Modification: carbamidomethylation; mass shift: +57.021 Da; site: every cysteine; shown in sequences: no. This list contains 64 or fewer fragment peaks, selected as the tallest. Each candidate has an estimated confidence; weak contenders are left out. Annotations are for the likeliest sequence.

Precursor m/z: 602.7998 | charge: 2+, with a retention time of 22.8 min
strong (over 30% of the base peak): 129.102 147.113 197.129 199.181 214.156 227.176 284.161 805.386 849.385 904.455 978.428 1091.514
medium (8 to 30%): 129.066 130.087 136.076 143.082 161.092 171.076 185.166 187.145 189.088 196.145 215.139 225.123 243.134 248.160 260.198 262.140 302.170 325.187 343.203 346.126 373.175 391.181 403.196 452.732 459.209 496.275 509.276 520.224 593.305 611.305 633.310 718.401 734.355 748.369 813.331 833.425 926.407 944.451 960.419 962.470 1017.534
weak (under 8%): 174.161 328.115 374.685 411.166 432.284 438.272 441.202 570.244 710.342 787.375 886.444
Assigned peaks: 147.113 y1, 262.140 y2, 391.181 y3, 520.224 y4, 633.310 y5, 734.355 y6, 849.385 y7, 978.428 y8, 1091.514 y9, 227.176 b2, 129.102 y1-18, 130.087 y1-17, 373.175 y3-18, 960.419 y8-18, 199.181 a2, 328.115 internal-EDT-18, 346.126 internal-EDT, 459.209 internal-LEDT
Call: ILEDTLEEDK, good
Molecular formula: C51H85N11O22 | Calculated mass: 1203.5871 Da | Precursor mass error: -1.7 ppm | Explained intensity: 41% | Bonds covered: 9 of 9 | Precursor neutral mass: 1203.585 Da | Order not fixed by the main ion series: none

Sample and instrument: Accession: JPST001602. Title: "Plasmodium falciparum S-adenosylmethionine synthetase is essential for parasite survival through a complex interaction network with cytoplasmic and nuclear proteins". Experimental condition: organism: Plasmodium falciparum; strain: NF54; extract: streptavidin pull-down of biotinylated proteins; method: nanoLC-MS/MS Orbitrap Exploris 480 DDA positive mode. Digestion enzyme: trypsin. MS2 fragmentation method: HCD.